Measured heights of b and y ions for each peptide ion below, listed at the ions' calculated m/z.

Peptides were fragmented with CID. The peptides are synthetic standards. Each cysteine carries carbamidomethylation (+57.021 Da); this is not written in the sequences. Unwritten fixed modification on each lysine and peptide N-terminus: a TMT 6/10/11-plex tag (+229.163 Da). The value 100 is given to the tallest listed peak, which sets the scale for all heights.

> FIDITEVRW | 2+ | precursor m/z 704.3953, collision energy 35
361.198	3	y2
377.239	15	b1
460.267	77	y3
490.323	9	b2
589.309	4	y4
602.350	49	b8^2
605.350	100	b3
690.357	8	y5
718.434	10	b4
803.441	75	y6
819.481	12	b5
918.468	14	y7
948.524	76	b6
1031.552	16	y8
1047.592	10	b7

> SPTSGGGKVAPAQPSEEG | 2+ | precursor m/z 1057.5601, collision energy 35
317.202	2	b1
515.303	2	b3
518.209	18	y5
602.335	2	b4
615.366	8	b9^2
646.268	3	y6
650.885	20	b10^2
659.356	3	b5
699.875	6	y12^2
716.378	1	b6
717.305	1	y7
728.386	3	y13^2
734.930	16	b12^2
756.896	4	y14^2
773.399	2	b7
798.959	100	b13^2
800.412	5	y15^2
814.358	25	y8
847.486	3	b14^2
885.395	14	y9
891.002	8	b15^2
899.463	8	y17^2
955.523	19	b16^2
984.463	9	y10
1020.044	41	b17^2
1130.657	11	b8
1229.725	22	b9
1300.763	52	b10
1455.764	2	y13
1468.852	7	b12
1512.786	3	y14
1596.911	20	b13
1599.818	1	y15
1797.918	4	y17

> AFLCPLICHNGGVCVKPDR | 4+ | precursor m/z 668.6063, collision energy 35
290.146	3	y2
301.207	3	b1
372.732	1	y4^2
387.199	6	y3
448.276	11	b2
489.928	18	y11^3
502.281	4	y6^2
543.271	20	y12^3
551.816	2	y7^2
561.360	20	b3
580.966	17	y13^3
608.837	28	y9^2
618.661	3	y14^3
651.012	14	y15^3
704.355	7	y16^3
721.390	49	b4
728.376	14	b10^2
734.388	61	y11^2
744.457	3	y4
756.886	5	b11^2
762.409	13	b16^3
785.397	2	b12^2
791.073	3	y18^3
814.403	100	y12^2
818.443	2	b5
833.102	37	b18^3
834.931	5	b13^2
843.525	1	y5
870.945	53	y13^2
914.947	2	b14^2
927.487	6	y14^2
931.527	24	b6
976.014	22	y15^2
1003.556	2	y6
1044.611	10	b7
1056.029	1	y16^2
1204.642	5	b8

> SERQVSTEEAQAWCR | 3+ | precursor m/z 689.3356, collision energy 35
301.677	17	b3^2
317.202	5	b1
335.150	9	y2
365.706	11	b4^2
415.240	5	b5^2
446.245	14	b2
458.756	5	b6^2
460.706	12	y7^2
509.280	9	b7^2
521.229	19	y3
573.801	60	b8^2
575.751	43	y9^2
592.266	28	y4
602.346	9	b3
638.323	79	b9^2
668.801	2	y11^2
673.841	9	b10^2
720.325	21	y5
730.405	4	b4
732.830	1	y12^2
737.870	40	b11^2
773.389	100	b12^2
791.362	49	y6
810.881	28	y13^2
829.473	4	b5
866.429	23	b13^2
875.402	8	y14^2
916.505	3	b6
920.404	42	y7
946.444	32	b14^2
1017.553	1	b7
1049.447	11	y8
1146.595	3	b8
1150.495	8	y9
1237.527	8	y10
1275.638	2	b9
1336.595	3	y11
1346.675	3	b10
1464.654	2	y12
1545.771	2	b12

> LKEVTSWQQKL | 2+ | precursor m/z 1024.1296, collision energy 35
343.254	5	b1
489.360	23	y2
515.339	1	b5^2
558.855	2	b6^2
609.856	7	y8^2
617.418	23	y3
651.895	2	b7^2
700.512	30	b2
715.924	6	b8^2
745.477	24	y4
779.953	8	b9^2
829.555	57	b3
853.006	45	y10^2
928.623	41	b4
931.556	24	y5
958.582	100	b10^2
1018.588	4	y6
1029.671	13	b5
1116.703	18	b6
1119.636	45	y7
1218.704	36	y8
1302.782	14	b7
1347.747	28	y9
1430.841	27	b8
1558.899	23	b9
1705.005	15	y10

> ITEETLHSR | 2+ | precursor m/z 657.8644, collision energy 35
256.651	2	y4^2
262.151	6	y2
307.174	3	y5^2
343.254	31	b1
371.696	11	y6^2
399.210	8	y3
436.217	2	y7^2
444.302	12	b2
486.741	5	y8^2
512.294	13	y4
527.293	31	b7^2
570.809	27	b8^2
573.345	27	b3
613.342	100	y5
702.387	63	b4
742.384	32	y6
803.435	26	b5
871.427	16	y7
916.519	48	b6
972.474	82	y8
1053.578	13	b7
1140.610	40	b8

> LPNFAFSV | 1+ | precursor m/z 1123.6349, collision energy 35
343.254	16	b1
554.350	12	b3
570.292	3	y5
701.418	39	b4
772.456	82	b5
781.388	81	y7
919.524	100	b6
1006.556	62	b7

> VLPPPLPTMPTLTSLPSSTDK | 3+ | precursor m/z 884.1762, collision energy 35
329.239	1	b1
376.276	10	y1
432.237	2	y6^2
442.323	5	b2
488.779	2	y7^2
491.303	3	y2
539.375	1	b3
582.819	2	y9^2
592.350	3	y3
636.428	2	b4
639.361	2	y10^2
679.382	3	y4
689.885	2	y11^2
733.481	2	b5
738.411	5	y12^2
766.414	3	y5
803.932	5	y13^2
846.565	24	b6
854.455	13	y14^2
863.467	100	y6
902.982	2	y15^2
943.618	3	b7
959.524	2	y16^2
976.551	7	y7
1008.050	2	y17^2
1044.666	16	b8
1063.583	6	y8
1105.103	2	y19^2
1164.631	4	y9
1175.706	23	b9

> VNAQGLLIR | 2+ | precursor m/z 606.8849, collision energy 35
175.119	9	y1
288.203	5	y2
329.239	29	b1
401.287	6	y3
442.769	2	y8^2
443.282	20	b2
514.371	16	y4
571.393	16	y5
642.377	21	b4
699.451	63	y6
770.488	20	y7
812.483	74	b6
884.531	100	y8
925.567	87	b7
1038.651	42	b8

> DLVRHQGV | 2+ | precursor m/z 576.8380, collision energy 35
175.108	2	y2
220.616	2	y4^2
303.166	9	y3
345.197	96	b1
348.201	2	y6^2
357.229	20	b4^2
404.743	18	y7^2
425.758	64	b5^2
440.225	53	y4
458.281	28	b2
489.788	43	b6^2
518.298	77	b7^2
557.350	44	b3
596.326	35	y5
695.395	29	y6
713.451	60	b4
808.479	100	y7
850.510	13	b5
978.568	5	b6
1035.590	4	b7